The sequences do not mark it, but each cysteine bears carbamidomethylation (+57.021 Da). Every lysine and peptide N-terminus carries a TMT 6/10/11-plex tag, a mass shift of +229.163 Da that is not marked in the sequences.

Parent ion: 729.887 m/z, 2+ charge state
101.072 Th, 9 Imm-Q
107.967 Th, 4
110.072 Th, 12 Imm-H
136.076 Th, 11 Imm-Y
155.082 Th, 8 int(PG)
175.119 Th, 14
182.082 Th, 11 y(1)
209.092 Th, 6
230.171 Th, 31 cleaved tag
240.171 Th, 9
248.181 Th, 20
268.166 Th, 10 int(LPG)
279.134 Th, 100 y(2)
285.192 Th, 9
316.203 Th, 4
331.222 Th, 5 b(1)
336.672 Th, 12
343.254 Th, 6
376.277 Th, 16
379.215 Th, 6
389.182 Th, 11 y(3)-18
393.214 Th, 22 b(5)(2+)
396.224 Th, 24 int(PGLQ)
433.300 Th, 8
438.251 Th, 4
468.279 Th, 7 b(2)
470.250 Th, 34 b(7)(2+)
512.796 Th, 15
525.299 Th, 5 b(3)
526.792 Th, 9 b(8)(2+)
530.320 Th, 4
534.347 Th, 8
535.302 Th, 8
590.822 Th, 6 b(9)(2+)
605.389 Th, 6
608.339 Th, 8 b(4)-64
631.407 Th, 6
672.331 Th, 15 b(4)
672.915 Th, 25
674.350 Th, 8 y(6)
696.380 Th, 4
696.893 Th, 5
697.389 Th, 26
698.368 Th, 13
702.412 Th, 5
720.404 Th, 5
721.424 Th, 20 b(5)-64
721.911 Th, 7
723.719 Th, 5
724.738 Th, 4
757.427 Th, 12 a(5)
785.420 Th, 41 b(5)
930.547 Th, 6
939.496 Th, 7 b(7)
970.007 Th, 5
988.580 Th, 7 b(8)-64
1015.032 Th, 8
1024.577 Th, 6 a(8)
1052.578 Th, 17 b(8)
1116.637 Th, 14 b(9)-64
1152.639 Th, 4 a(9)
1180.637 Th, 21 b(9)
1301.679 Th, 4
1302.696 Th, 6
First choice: THGM[Oxidation]LPGLQPY
Estimated probability: 99%
Other contenders: none in contention
Modifications: oxidation on M4; Monoisotopic mass: 1457.7540 Da; Share of listed intensity explained: 63%; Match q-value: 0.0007; Observed mass: 1457.759 Da; Termini: one end was not made by the enzyme

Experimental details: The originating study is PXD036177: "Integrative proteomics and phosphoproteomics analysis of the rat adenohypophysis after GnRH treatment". The sample material stems from Rattus norvegicus. Enzyme used for proteolysis: trypsin. These are HCD spectra acquired on Q Exactive HF.